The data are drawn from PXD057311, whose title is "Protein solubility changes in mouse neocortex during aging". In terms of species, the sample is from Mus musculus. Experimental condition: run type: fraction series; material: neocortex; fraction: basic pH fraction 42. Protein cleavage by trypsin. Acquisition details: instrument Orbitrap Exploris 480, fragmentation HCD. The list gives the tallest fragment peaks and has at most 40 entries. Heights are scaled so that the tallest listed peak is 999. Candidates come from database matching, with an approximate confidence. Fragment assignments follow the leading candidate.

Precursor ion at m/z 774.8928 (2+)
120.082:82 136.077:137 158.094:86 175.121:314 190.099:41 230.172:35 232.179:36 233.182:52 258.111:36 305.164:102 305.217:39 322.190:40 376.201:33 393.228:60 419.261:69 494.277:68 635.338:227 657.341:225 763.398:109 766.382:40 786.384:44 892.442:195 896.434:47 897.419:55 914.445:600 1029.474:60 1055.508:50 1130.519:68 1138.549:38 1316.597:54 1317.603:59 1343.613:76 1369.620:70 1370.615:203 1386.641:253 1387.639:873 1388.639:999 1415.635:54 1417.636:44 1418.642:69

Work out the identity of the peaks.
  175.121 y1 +R
  322.190 y2 +F
  393.228 y3 +A
  494.277 y4 +T
  657.341 y5 +Y
  786.384 y6 +E
  914.445 y7 +Q
  1029.474 y8 +D
  1130.519 y9 +T
  419.261 b1 +[+304.2071]-N
  635.338 b3 +TD
  763.398 b4 +Q
  892.442 b5 +E
  1055.508 b6 +Y
  158.094 y1-NH3
  305.164 y2-NH3
  376.201 y3-NH3
  896.434 y7-H2O
  897.419 y7-NH3
  1138.549 b7-H2O
  766.382 precursor-NH3^2
  258.111 int(QE)
  120.082 F immonium
  136.077 Y immonium
  305.217 intact tag

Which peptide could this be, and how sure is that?
1. [+304.2071]-NTDQEYTAFR (confident)

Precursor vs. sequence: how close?
The error is +11.0 ppm relative to the theoretical m/z of 774.8843.

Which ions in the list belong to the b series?
b1, b3, b4, b5 and b6.

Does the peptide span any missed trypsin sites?
The peptide contains none.